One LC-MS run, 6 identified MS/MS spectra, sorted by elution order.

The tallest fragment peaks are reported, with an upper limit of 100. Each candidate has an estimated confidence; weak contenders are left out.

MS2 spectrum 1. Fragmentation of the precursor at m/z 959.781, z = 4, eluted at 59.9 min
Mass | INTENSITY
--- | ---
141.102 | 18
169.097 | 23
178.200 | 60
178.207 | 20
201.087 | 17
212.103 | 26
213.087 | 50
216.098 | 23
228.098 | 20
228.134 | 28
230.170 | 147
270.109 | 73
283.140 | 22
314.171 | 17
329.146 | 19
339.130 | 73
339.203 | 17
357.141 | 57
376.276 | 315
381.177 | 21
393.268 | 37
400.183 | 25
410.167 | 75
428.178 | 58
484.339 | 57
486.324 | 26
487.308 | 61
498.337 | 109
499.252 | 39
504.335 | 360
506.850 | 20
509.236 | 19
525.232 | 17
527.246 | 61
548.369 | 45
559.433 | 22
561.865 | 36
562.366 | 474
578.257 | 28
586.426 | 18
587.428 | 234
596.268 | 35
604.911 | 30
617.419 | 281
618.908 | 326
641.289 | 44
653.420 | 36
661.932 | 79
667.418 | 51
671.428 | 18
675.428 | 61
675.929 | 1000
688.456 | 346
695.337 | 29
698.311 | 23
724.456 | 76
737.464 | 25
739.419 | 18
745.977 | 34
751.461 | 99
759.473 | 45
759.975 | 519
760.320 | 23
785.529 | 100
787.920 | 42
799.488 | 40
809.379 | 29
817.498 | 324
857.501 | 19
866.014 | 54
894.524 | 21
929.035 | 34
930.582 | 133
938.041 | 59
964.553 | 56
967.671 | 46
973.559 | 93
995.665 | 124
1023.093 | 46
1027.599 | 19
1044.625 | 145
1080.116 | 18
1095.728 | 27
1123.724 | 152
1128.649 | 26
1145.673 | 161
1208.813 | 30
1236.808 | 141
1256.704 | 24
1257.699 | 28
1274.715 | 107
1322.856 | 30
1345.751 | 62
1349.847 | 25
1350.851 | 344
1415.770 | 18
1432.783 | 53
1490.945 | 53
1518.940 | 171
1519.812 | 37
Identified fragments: 376.276 = y1 +K[+229.1629] | 504.335 = y2 +Q | 617.419 = y3 +L | 688.456 = y4 +A | 817.498 = y5 +E | 930.582 = y6 +L | 1044.625 = y7 +N | 1145.673 = y8 +T | 1274.715 = y9 +E | 1345.751 = y10 +A | 1432.783 = y11 +S | 1519.812 = y12 +S | 587.428 = b1 +[+229.1629]-K[+229.1629] | 785.529 = b3 +PT | 393.268 = b3²⁺ | 995.665 = b5 +PI | 498.337 = b5²⁺ | 1123.724 = b6 +Q | 562.366 = b6²⁺ | 1236.808 = b7 +L | 618.908 = b7²⁺ | 1350.851 = b8 +N | 675.929 = b8²⁺ | 724.456 = b9²⁺ +P | 1518.940 = b10 +A | 759.975 = b10²⁺ | 866.014 = b12²⁺ +PD | 894.524 = b13²⁺ +G | 938.041 = b14²⁺ +S | 973.559 = b15²⁺ +A | 1023.093 = b16²⁺ +V | 1080.116 = b17²⁺ +N | 486.324 = y2-H2O | 487.308 = y2-NH3 | 671.428 = y4-NH3 | 799.488 = y5-H2O | 1027.599 = y7-NH3 | 1128.649 = y8-NH3 | 1256.704 = y9-H2O | 1257.699 = y9-NH3 | 1415.770 = y11-NH3 | 667.418 = b8-NH3²⁺ | 751.461 = b10-NH3²⁺ | 857.501 = b12-NH3²⁺ | 929.035 = b14-H2O²⁺ | 964.553 = b15-H2O²⁺ | 559.433 = a1 | 967.671 = a5 | 1095.728 = a6 | 1208.813 = a7 | 1322.856 = a8 | 1490.945 = a10 | 141.102 = internal PA-CO | 169.097 = internal PA | 201.087 = internal AE | 212.103 = internal NP | 213.087 = internal PD | 216.098 = internal TN | 228.134 = internal LN | 270.109 = internal PDG | 283.140 = internal NPA | 314.171 = internal LEA | 339.203 = internal PIQ | 357.141 = internal PDGS | 381.177 = internal PAPD | 428.178 = internal PDGSA | 525.232 = internal PAPDGS | 527.246 = internal PDGSAV | 230.170 = intact tag
Match: [+229.1629]-K[+229.1629]PTPIQLNPAPDGSAVNGTSSAETNLEALQK[+229.1629]
Match probability: 99%

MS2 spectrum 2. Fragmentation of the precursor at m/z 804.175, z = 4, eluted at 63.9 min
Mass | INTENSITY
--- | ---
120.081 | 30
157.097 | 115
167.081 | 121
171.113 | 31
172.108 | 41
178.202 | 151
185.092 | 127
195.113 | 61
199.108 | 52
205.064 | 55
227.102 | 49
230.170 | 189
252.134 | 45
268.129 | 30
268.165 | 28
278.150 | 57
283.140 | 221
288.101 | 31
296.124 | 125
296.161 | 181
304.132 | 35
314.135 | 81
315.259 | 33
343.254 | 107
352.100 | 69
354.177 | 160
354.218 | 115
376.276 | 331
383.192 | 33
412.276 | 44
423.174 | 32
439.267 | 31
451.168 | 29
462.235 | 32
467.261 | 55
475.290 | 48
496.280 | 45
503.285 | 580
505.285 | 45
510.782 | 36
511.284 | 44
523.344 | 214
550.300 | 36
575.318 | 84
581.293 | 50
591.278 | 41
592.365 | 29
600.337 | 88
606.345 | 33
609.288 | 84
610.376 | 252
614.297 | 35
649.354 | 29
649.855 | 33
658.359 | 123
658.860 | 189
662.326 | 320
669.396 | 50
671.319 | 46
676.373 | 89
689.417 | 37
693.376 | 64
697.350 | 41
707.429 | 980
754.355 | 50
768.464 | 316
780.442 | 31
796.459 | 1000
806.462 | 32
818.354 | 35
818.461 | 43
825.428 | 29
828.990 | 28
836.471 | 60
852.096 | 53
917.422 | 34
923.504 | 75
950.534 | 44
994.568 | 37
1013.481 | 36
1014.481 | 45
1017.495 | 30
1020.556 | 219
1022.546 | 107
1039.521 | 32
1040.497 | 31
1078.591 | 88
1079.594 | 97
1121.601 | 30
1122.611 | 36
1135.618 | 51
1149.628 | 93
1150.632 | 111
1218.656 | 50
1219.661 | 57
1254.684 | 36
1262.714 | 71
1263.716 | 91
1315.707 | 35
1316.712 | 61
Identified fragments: 376.276 = y1 +K[+229.1629] | 523.344 = y2 +F | 610.376 = y3 +S | 707.429 = y4 +P | 354.218 = y4²⁺ | 836.471 = y5 +E | 923.504 = y6 +S | 1020.556 = y7 +P | 510.782 = y7²⁺ | 1121.601 = y8 +T | 1218.656 = y9 +P | 1315.707 = y10 +P | 658.359 = y10²⁺ | 343.254 = b1 +[+229.1629]-L | 503.285 = b2 +C[+57.0215] | 600.337 = b3 +P | 796.459 = b5 +PV | 950.534 = b7 +PG | 1078.591 = b8 +Q | 1149.628 = b9 +A | 1262.714 = b10 +L | 592.365 = y3-H2O | 689.417 = y4-H2O | 818.461 = y5-H2O | 649.354 = y10-H2O²⁺ | 315.259 = a1 | 475.290 = a2 | 768.464 = a5 | 157.097 = internal SP-CO | 167.081 = internal SP-H2O | 171.113 = internal PT-CO | 185.092 = internal SP | 195.113 = internal PP | 199.108 = internal PT | 205.064 = internal M[+15.9949]G | 227.102 = internal EP | 278.150 = internal PPT-H2O | 283.140 = internal PGQ | 296.124 = internal PSE-H2O | 296.161 = internal PPT | 304.132 = internal GM[+15.9949]V | 314.135 = internal PSE | 352.100 = internal M[+15.9949]GM[+15.9949] | 354.177 = internal PGQA | 383.192 = internal SPPT | 451.168 = internal M[+15.9949]GM[+15.9949]V | 467.261 = internal PGQAL | 550.300 = internal PVPGQA | 609.288 = internal PPTPSE | 614.297 = internal PGQALM[+15.9949] | 120.081 = immonium F | 230.170 = intact tag | 511.284 = y7²⁺ isotope | 649.855 = y10-H2O²⁺ isotope | 658.860 = y10²⁺ isotope | 1079.594 = b8 isotope | 1122.611 = y8 isotope | 1150.632 = b9 isotope | 1219.661 = y9 isotope | 1263.716 = b10 isotope
Match: [+229.1629]-LC[+57.0215]PPVPGQALM[+15.9949]GM[+15.9949]VVSPPTPSEPSFK[+229.1629]
Match probability: 99%

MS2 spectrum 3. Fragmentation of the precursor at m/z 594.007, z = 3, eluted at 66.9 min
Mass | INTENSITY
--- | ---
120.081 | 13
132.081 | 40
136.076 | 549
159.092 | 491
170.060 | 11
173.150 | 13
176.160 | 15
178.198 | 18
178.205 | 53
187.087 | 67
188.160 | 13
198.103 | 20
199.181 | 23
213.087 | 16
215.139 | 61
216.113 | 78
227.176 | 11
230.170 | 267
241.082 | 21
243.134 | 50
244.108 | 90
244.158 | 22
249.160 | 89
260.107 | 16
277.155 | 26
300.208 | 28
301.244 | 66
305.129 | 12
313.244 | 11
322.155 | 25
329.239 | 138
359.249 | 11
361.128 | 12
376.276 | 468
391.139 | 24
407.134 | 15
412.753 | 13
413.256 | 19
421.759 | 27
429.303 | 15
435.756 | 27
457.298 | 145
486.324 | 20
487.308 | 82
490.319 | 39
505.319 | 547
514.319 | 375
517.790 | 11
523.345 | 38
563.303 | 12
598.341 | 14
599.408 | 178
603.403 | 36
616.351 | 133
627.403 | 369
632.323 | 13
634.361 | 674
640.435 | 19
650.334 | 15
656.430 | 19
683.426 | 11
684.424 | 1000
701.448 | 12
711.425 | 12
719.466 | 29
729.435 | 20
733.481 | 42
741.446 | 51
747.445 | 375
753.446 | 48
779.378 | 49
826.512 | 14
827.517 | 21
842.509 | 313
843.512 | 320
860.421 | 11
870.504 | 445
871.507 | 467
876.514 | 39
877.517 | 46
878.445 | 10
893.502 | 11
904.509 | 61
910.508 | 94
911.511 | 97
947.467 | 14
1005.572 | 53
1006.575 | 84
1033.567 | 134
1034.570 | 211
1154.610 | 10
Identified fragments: 376.276 = y1 +K[+229.1629] | 505.319 = y2 +E | 634.361 = y3 +E | 747.445 = y4 +L | 910.508 = y5 +Y | 329.239 = b1 +[+229.1629]-V | 457.298 = b2 +Q | 514.319 = b3 +G | 627.403 = b4 +I | 684.424 = b5 +G | 870.504 = b6 +W | 1033.567 = b7 +Y | 359.249 = y1-NH3 | 487.308 = y2-H2O | 244.158 = y2-H2O²⁺ | 616.351 = y3-H2O | 729.435 = y4-H2O | 301.244 = a1 | 429.303 = a2 | 486.324 = a3 | 599.408 = a4 | 656.430 = a5 | 842.509 = a6 | 1005.572 = a7 | 215.139 = internal LE-CO | 216.113 = internal GW-CO | 243.134 = internal LE | 244.108 = internal GW | 249.160 = internal YL-CO | 277.155 = internal YL | 136.076 = immonium Y | 159.092 = immonium W | 230.170 = intact tag | 843.512 = a6 isotope | 871.507 = b6 isotope | 911.511 = y5 isotope
Match: [+229.1629]-VQGIGWYLEEK[+229.1629]
Match probability: 99%

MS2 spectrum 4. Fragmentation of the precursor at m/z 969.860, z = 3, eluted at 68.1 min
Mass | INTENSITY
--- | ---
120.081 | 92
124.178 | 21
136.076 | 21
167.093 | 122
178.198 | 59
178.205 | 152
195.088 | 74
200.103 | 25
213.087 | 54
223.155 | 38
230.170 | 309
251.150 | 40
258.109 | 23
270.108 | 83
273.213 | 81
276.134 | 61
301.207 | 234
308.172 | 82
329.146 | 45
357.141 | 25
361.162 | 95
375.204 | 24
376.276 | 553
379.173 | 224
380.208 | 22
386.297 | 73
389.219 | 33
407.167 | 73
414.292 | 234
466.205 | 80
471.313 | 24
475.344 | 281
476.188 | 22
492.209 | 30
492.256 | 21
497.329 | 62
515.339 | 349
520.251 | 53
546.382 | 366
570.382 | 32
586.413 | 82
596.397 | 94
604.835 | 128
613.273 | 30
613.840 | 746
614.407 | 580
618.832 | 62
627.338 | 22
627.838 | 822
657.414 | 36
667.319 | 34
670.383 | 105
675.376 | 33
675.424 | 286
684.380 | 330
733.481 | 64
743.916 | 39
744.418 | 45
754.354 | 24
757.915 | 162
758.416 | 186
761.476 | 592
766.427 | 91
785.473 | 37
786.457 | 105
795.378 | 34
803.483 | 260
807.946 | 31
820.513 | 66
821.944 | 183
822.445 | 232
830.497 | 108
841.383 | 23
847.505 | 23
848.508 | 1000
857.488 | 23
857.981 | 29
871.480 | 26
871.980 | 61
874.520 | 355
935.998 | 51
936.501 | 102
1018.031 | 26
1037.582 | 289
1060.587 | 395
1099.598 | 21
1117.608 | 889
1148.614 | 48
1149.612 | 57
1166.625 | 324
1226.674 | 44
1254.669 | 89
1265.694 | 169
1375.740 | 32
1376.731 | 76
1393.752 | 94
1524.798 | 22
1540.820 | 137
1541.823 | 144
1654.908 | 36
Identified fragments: 376.276 = y1 +K[+229.1629] | 475.344 = y2 +V | 546.382 = y3 +A | 675.424 = y4 +E | 803.483 = y5 +Q | 874.520 = y6 +A | 1037.582 = y7 +Y | 1166.625 = y8 +E | 1265.694 = y9 +V | 1393.752 = y10 +Q | 1540.820 = y11 +F | 301.207 = b1 +[+229.1629]-A | 414.292 = b2 +I | 515.339 = b3 +T | 614.407 = b4 +V | 761.476 = b5 +F | 848.508 = b6 +S | 1060.587 = b8 +PD | 1117.608 = b9 +G | 1254.669 = b10 +H | 627.838 = b10²⁺ | 684.380 = b11²⁺ +L | 757.915 = b12²⁺ +F | 821.944 = b13²⁺ +Q | 871.480 = b14²⁺ +V | 935.998 = b15²⁺ +E | 657.414 = y4-H2O | 785.473 = y5-H2O | 786.457 = y5-NH3 | 857.488 = y6-NH3 | 1148.614 = y8-H2O | 1375.740 = y10-H2O | 1376.731 = y10-NH3 | 497.329 = b3-H2O | 596.397 = b4-H2O | 830.497 = b6-H2O | 1099.598 = b9-H2O | 618.832 = b10-H2O²⁺ | 675.376 = b11-H2O²⁺ | 273.213 = a1 | 386.297 = a2 | 586.413 = a4 | 733.481 = a5 | 820.513 = a6 | 1226.674 = a10 | 167.093 = internal GH-CO | 195.088 = internal GH | 200.103 = internal AQ | 213.087 = internal PD | 223.155 = internal HL-CO | 251.150 = internal HL | 258.109 = internal QE | 270.108 = internal PDG | 276.134 = internal FQ | 308.172 = internal GHL | 329.146 = internal AQE | 357.141 = internal SPDG | 375.204 = internal FQV | 389.219 = internal LFQ | 407.167 = internal PDGH | 492.209 = internal EYAQ | 520.251 = internal PDGHL | 667.319 = internal PDGHLF | 120.081 = immonium F | 136.076 = immonium Y | 230.170 = intact tag | 758.416 = b12²⁺ isotope | 822.445 = b13²⁺ isotope | 936.501 = b15²⁺ isotope | 1149.612 = y8-H2O isotope | 1541.823 = y11 isotope
Match: [+229.1629]-AITVFSPDGHLFQVEYAQEAVK[+229.1629]
Match probability: 99%

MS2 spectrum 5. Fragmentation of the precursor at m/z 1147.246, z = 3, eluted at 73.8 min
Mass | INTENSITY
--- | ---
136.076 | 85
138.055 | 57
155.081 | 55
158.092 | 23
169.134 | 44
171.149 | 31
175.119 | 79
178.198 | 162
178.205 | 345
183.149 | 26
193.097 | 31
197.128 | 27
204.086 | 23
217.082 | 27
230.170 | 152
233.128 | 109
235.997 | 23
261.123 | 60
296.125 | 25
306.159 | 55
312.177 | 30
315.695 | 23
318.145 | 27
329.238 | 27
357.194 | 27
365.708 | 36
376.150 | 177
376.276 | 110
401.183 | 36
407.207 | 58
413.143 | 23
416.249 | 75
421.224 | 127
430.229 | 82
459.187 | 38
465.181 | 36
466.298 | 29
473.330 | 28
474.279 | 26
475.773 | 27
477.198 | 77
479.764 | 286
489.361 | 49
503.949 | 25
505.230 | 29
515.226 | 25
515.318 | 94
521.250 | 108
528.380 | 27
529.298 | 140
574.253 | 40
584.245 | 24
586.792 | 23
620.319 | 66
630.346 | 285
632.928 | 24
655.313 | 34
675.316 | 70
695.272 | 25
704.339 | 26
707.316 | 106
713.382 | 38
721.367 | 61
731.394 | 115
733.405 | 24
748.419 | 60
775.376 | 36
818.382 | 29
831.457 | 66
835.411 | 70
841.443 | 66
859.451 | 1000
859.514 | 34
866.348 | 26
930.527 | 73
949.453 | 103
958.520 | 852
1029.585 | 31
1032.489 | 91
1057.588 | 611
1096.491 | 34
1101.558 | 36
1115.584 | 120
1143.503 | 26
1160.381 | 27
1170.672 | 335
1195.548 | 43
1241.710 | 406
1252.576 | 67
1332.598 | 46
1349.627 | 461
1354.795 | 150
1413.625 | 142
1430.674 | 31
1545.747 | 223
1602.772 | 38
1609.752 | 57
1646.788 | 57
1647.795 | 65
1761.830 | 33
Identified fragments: 175.119 = y1 +R | 306.159 = y2 +M | 407.207 = y3 +T | 521.250 = y4 +N | 620.319 = y5 +V | 721.367 = y6 +T | 835.411 = y7 +N | 949.453 = y8 +N | 1096.491 = y9 +M[+15.9949] | 1413.625 = y12 +PGY | 707.316 = y12²⁺ | 1609.752 = y14 +PV | 416.249 = b1 +[+229.1629]-W | 515.318 = b2 +V | 630.346 = b3 +D | 731.394 = b4 +T | 859.451 = b5 +Q | 958.520 = b6 +V | 1057.588 = b7 +V | 1170.672 = b8 +L | 1241.710 = b9 +A | 1354.795 = b10 +L | 158.092 = y1-NH3 | 704.339 = y6-NH3 | 818.382 = y7-NH3 | 1032.489 = y9-CH4SO | 1195.548 = y10-CH4SO | 1252.576 = y11-CH4SO | 1349.627 = y12-CH4SO | 675.316 = y12-CH4SO²⁺ | 1545.747 = y14-CH4SO | 1646.788 = y15-CH4SO | 1761.830 = y16-CH4SO | 713.382 = b4-H2O | 841.443 = b5-H2O | 831.457 = a5 | 930.527 = a6 | 155.081 = internal PG | 169.134 = internal PV-CO | 197.128 = internal PV | 217.082 = internal DT | 233.128 = internal PY-CO | 261.123 = internal PY | 318.145 = internal PGY | 376.150 = internal PYD | 465.181 = internal PGYM[+15.9949] | 477.198 = internal PYDT | 574.253 = internal PYDTP | 136.076 = immonium Y | 230.170 = intact tag | 1647.795 = y15-CH4SO isotope
Match: [+229.1629]-WVDTQVVLALPYDTPVPGYM[+15.9949]NNTVNTMR
Match probability: 99%

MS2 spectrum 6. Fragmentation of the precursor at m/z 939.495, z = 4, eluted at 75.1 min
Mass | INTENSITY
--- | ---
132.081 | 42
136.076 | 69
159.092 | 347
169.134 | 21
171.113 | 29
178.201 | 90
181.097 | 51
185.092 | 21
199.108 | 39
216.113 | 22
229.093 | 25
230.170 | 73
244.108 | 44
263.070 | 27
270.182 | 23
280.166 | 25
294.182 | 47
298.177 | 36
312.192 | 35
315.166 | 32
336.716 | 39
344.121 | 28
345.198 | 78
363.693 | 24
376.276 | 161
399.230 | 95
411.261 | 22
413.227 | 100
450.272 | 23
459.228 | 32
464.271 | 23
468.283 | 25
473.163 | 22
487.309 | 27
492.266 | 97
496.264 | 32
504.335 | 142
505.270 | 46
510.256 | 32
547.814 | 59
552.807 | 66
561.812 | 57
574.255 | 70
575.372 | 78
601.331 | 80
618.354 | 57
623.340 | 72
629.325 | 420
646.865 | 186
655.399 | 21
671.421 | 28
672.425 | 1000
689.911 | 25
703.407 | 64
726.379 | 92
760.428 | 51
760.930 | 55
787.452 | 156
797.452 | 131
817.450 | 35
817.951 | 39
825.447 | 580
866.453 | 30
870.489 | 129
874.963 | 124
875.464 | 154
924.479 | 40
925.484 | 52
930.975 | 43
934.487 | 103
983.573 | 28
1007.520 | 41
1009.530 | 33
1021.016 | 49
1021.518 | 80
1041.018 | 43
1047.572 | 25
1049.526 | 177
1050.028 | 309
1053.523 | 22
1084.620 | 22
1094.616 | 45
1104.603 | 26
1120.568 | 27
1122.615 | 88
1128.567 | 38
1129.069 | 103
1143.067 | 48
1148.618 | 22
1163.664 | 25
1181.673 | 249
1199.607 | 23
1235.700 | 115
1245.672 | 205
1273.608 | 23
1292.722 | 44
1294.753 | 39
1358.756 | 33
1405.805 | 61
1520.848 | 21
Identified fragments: 376.276 = y1 +K[+229.1629] | 504.335 = y2 +Q | 575.372 = y3 +A | 672.425 = y4 +P | 336.716 = y4²⁺ | 787.452 = y5 +D | 934.487 = y6 +M[+15.9949] | 1047.572 = y7 +I | 1148.618 = y8 +T | 1245.672 = y9 +P | 623.340 = y9²⁺ | 1358.756 = y10 +L | 345.198 = b1 +[+229.1629]-D | 492.266 = b2 +F | 629.325 = b3 +H | 315.166 = b3²⁺ | 726.379 = b4 +P | 363.693 = b4²⁺ | 825.447 = b5 +V | 413.227 = b5²⁺ | 1009.530 = b7 +PS | 505.270 = b7²⁺ | 1122.615 = b8 +I | 561.812 = b8²⁺ | 1235.700 = b9 +I | 618.354 = b9²⁺ | 1292.722 = b10 +G | 646.865 = b10²⁺ | 1405.805 = b11 +I | 703.407 = b11²⁺ | 760.428 = b12²⁺ +N | 817.450 = b13²⁺ +N | 874.963 = b14²⁺ +D | 1021.016 = b16²⁺ +EY | 1049.526 = b17²⁺ +G | 487.309 = y2-NH3 | 655.399 = y4-NH3 | 870.489 = y6-CH4SO | 983.573 = y7-CH4SO | 1084.620 = y8-CH4SO | 1181.673 = y9-CH4SO | 1294.753 = y10-CH4SO | 496.264 = b7-H2O²⁺ | 1104.603 = b8-H2O | 552.807 = b8-H2O²⁺ | 866.453 = b14-NH3²⁺ | 930.975 = b15-NH3²⁺ | 1041.018 = b17-NH3²⁺ | 464.271 = a2 | 601.331 = a3 | 797.452 = a5 | 1094.616 = a8 | 171.113 = internal IG | 181.097 = internal PT-H2O | 185.092 = internal PS | 199.108 = internal PT | 216.113 = internal GW-CO | 229.093 = internal NN | 244.108 = internal GW | 263.070 = internal M[+15.9949]D | 280.166 = internal PSI-H2O | 294.182 = internal PVP | 298.177 = internal PSI | 312.192 = internal LPT | 344.121 = internal NND | 411.261 = internal PSII | 459.228 = internal PTIM[+15.9949] | 468.283 = internal PSIIG | 473.163 = internal NNDE | 574.255 = internal PTIM[+15.9949]D | 136.076 = immonium Y | 159.092 = immonium W | 230.170 = intact tag | 760.930 = b12²⁺ isotope | 817.951 = b13²⁺ isotope | 875.464 = b14²⁺ isotope | 1021.518 = b16²⁺ isotope | 1050.028 = b17²⁺ isotope
Match: [+229.1629]-DFHPVPSIIGINNDEYGWILPTIM[+15.9949]DPAQK[+229.1629]
Match probability: 99%

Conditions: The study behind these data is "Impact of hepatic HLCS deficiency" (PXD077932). The sample originates from Mus musculus. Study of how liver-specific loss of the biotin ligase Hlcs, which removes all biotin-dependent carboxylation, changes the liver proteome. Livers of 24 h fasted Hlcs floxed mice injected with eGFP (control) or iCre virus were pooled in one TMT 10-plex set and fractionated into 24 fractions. Sample conditions: run type: fraction series; material: liver; genotype: Hlcs floxed; time: 24 h fasted; tmt mix: eGFP-injected control and iCre-injected Hlcs liver knockout; fraction: 9. Cleavage enzyme: trypsin. Spectra were recorded on Orbitrap Fusion Lumos using HCD fragmentation.